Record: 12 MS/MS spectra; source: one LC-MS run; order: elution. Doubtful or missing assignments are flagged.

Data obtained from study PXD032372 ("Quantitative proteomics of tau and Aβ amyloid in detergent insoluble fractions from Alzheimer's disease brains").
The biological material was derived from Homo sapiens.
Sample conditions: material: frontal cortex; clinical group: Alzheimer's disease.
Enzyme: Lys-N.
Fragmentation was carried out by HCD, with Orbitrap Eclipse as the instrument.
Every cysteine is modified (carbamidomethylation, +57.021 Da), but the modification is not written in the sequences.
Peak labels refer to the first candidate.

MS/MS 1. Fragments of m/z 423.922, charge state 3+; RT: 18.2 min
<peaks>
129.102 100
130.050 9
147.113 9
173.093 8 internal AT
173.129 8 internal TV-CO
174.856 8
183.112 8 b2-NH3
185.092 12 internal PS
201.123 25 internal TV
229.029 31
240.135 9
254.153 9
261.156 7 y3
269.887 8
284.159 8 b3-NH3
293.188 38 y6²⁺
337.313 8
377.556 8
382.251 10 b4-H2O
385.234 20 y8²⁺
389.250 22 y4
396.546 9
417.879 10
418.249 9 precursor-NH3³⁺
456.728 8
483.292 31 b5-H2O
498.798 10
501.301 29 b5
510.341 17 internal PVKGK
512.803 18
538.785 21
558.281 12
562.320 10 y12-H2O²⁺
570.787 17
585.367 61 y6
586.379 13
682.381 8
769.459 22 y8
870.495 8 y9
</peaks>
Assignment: KATVTPSPVKGKG [90%]

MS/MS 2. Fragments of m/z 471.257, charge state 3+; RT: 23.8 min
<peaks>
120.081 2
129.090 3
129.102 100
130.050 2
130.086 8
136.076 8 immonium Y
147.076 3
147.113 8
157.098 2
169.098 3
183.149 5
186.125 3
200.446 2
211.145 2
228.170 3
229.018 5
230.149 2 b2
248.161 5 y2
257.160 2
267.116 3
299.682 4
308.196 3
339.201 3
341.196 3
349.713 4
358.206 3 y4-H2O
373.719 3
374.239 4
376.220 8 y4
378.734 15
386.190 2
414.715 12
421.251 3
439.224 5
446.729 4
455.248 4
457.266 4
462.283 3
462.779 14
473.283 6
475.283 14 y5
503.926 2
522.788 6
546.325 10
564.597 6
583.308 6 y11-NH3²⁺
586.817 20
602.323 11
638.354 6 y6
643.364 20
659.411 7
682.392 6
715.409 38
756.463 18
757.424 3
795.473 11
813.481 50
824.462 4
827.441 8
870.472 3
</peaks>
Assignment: KTKEGVMYVGAKT [90%]

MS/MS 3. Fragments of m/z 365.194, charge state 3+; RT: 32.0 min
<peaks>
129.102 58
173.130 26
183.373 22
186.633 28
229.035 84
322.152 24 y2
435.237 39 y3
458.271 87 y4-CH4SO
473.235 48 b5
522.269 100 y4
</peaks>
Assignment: KEAGSVSLRM(ox) [90%]

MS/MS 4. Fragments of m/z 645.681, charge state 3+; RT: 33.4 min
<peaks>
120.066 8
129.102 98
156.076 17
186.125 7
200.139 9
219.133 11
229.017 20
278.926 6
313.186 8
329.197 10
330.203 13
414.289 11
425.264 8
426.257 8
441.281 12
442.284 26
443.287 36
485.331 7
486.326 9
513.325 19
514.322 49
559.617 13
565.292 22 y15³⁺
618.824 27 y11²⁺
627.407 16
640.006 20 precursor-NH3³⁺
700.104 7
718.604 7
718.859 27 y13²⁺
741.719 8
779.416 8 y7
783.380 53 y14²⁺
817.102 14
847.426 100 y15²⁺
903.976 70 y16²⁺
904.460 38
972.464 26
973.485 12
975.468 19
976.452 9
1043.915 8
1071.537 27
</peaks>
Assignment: KLKEAETRAEFAERSVA [90%]

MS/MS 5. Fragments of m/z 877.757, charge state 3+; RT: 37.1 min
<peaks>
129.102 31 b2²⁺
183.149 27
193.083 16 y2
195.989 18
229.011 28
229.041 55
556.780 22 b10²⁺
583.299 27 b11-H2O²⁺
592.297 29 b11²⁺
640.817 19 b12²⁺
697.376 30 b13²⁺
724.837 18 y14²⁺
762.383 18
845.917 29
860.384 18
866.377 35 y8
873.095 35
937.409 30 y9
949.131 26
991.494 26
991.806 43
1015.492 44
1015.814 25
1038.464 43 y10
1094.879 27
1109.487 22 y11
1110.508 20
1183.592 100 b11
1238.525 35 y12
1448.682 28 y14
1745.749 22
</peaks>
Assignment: KKPAEQAEETAPIEATATKEEEGSS [90%]

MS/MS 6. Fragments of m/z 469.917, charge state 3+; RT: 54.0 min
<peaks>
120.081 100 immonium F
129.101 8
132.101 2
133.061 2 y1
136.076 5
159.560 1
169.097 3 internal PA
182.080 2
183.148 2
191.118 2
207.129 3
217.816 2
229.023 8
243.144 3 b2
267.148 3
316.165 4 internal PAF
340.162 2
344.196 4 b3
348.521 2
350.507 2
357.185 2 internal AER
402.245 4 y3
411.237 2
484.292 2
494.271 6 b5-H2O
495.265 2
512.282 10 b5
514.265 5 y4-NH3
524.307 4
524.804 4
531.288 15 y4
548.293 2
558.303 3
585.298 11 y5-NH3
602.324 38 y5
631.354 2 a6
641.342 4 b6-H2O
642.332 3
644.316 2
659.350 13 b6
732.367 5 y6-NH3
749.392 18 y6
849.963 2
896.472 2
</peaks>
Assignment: KNTPAFFAERLN [99%]

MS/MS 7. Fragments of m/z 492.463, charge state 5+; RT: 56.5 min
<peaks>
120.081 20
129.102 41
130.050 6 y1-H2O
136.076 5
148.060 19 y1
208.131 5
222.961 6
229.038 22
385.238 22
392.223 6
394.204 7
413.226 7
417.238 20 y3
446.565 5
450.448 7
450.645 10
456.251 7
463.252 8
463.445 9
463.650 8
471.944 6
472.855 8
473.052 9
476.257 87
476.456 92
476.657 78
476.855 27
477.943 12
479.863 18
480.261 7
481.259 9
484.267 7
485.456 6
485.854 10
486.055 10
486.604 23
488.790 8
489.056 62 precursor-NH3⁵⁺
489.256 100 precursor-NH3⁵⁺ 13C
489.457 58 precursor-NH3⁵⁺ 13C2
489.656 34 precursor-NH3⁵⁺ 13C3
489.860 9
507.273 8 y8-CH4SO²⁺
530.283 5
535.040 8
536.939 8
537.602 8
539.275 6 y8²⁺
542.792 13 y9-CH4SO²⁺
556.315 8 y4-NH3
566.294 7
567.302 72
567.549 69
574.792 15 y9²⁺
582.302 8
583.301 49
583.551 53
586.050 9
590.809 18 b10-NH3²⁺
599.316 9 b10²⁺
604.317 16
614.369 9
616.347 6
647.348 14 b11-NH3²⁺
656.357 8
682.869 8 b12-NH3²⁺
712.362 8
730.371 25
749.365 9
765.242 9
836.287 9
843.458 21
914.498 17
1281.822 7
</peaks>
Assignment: KARVEVERDNLAEDIM(ox)RLRE [90%]

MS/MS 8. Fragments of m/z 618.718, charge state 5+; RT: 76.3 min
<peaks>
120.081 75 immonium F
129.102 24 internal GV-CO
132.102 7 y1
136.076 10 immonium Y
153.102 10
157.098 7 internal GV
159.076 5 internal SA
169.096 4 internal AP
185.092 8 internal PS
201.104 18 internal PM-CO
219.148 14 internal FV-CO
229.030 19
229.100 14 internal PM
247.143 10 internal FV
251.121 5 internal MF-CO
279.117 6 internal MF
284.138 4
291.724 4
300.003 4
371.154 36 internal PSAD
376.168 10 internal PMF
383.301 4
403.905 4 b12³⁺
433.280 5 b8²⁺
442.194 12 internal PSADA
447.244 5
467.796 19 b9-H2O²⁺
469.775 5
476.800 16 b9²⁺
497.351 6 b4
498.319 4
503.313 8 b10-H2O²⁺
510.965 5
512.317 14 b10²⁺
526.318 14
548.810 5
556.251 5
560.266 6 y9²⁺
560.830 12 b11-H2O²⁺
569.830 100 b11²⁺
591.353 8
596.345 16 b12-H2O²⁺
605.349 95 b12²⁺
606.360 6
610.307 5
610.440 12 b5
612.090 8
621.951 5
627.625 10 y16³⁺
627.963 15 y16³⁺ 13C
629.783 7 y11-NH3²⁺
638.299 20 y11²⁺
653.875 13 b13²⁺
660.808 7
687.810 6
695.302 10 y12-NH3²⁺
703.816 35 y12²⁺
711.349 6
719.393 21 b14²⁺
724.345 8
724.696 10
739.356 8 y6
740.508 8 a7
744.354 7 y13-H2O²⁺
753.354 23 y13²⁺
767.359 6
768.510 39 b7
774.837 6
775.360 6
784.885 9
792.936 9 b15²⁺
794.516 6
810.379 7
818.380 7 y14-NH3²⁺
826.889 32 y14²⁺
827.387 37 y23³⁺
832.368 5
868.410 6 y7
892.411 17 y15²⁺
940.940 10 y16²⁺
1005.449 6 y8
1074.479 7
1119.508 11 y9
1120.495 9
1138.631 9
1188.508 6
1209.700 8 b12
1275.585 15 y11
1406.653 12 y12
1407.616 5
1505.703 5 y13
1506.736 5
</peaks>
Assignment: KRVIISAPSADAPMFVMGVNHEKYDNSL [99%]

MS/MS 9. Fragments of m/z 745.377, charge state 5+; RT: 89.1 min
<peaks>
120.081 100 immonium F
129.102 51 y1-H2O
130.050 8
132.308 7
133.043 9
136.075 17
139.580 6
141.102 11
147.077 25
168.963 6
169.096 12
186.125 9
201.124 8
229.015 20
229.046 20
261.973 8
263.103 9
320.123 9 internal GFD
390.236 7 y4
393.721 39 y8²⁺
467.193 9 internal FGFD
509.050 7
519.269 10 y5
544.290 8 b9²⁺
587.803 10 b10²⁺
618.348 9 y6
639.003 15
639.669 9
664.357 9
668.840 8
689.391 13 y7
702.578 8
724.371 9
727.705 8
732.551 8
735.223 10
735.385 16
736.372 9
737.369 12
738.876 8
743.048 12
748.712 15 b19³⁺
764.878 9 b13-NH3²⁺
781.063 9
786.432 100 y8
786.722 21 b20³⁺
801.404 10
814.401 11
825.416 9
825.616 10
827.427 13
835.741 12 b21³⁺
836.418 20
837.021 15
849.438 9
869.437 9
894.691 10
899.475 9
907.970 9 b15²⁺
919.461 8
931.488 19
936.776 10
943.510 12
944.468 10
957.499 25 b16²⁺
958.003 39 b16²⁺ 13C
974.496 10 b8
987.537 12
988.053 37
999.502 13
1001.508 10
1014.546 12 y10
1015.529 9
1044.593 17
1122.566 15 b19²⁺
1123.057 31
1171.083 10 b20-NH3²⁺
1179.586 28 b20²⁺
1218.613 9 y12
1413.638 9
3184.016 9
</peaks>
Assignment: KAAMRETWLSENQRLVSQDNFGFDLPAVEAATK [90%]

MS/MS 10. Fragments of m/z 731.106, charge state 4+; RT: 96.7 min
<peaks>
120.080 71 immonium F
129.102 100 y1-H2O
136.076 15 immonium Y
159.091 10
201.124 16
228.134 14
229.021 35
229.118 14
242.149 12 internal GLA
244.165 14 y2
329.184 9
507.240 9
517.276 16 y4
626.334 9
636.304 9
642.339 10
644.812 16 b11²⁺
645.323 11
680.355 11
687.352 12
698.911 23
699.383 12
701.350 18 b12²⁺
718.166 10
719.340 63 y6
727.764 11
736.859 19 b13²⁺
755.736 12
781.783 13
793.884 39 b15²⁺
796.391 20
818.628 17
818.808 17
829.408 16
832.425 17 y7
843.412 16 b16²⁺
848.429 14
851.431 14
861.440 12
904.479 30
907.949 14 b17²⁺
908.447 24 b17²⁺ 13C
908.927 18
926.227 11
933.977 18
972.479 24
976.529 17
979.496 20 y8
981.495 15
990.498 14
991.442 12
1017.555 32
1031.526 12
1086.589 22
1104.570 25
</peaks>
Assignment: KAIHYALNCCGLAGGVEQFISDICPK [90%]

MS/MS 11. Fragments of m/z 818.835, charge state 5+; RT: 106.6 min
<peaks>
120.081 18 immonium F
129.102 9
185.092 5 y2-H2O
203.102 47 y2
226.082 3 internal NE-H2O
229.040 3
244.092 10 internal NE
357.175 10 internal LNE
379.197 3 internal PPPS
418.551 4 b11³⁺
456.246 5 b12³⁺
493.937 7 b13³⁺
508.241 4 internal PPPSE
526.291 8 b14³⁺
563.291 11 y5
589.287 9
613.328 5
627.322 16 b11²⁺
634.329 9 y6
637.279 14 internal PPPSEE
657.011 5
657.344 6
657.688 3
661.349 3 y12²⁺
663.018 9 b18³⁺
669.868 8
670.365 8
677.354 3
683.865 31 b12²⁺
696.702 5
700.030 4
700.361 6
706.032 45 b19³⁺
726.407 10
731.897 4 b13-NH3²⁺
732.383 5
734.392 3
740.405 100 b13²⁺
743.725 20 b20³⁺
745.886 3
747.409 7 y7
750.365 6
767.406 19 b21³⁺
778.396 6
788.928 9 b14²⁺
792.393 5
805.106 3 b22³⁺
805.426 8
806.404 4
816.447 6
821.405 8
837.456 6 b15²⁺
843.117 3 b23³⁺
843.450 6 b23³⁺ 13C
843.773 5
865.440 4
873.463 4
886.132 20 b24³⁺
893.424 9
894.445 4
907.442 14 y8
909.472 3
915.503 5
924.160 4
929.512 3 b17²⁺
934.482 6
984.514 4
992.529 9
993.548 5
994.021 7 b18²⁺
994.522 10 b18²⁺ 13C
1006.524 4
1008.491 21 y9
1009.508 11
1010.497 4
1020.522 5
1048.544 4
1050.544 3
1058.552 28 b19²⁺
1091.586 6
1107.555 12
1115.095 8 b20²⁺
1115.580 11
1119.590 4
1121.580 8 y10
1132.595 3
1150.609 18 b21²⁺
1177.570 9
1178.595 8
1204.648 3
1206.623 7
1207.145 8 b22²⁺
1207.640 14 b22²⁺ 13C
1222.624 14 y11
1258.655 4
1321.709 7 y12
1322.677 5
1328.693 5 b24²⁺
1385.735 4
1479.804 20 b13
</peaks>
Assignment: KSGNTFRPEVHLLPPPSEELALNELVTLTCLARGFSP [99%]

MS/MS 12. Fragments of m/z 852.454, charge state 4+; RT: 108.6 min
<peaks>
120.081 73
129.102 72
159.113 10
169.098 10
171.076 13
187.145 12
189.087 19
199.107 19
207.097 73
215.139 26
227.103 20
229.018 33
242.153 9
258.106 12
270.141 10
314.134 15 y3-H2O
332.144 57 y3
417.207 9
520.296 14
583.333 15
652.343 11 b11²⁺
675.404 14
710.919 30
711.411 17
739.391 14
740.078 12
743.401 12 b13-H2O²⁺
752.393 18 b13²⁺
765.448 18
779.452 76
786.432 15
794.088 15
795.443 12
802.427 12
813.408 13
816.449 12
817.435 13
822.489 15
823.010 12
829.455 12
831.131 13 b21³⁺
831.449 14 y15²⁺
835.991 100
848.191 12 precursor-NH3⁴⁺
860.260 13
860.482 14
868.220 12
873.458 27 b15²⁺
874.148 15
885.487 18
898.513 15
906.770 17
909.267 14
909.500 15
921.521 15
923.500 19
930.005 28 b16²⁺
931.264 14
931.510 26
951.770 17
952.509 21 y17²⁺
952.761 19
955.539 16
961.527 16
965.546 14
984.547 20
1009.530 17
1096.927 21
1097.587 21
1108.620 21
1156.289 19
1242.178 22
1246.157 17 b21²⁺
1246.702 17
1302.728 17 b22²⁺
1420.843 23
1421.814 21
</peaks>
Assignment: KVESELRSICTTVLELLDKYLIANATNPES [60%]